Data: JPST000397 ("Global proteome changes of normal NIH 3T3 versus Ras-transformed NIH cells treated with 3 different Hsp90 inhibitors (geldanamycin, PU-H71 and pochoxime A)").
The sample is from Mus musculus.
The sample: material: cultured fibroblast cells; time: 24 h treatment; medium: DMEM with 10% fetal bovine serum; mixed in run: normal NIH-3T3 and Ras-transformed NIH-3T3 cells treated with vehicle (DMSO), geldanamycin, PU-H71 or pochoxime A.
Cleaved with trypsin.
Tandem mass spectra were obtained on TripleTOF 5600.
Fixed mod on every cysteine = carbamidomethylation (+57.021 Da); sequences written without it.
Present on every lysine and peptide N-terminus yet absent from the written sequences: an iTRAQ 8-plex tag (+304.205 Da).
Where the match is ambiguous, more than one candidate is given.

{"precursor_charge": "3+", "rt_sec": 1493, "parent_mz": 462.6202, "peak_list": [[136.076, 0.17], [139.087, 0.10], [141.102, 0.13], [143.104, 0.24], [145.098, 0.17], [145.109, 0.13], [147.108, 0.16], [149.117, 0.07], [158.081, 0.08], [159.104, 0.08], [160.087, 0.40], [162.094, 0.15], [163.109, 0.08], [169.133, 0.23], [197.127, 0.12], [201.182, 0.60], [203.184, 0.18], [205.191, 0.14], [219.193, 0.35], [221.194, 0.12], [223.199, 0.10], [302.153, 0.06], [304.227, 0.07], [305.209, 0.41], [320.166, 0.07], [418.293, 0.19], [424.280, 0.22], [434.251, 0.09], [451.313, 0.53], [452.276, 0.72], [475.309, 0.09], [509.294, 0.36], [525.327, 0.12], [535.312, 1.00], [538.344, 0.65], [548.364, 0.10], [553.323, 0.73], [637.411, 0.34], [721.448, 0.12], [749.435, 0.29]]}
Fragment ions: int. PV-CO (169.133), int. PV (197.127), intact tag (305.209), a1 (424.280), y1 (451.313), b1 (452.276), a2 (525.327), b2-H2O (535.312), y2 (538.344), b2 (553.323), y3 (637.411), a4 (721.448), b4 (749.435)
Best candidate: FTPVVSK
ID confidence: near certain, 98%
Other possibilities: none close
Modified residues: only the fixed ones; Molecular formula: C51[13C]14H108N14[15N]2O16; Theoretical neutral mass: 1384.8540 Da; Matched intensity: 55%; Backbone bonds with an ion: 5 of 6; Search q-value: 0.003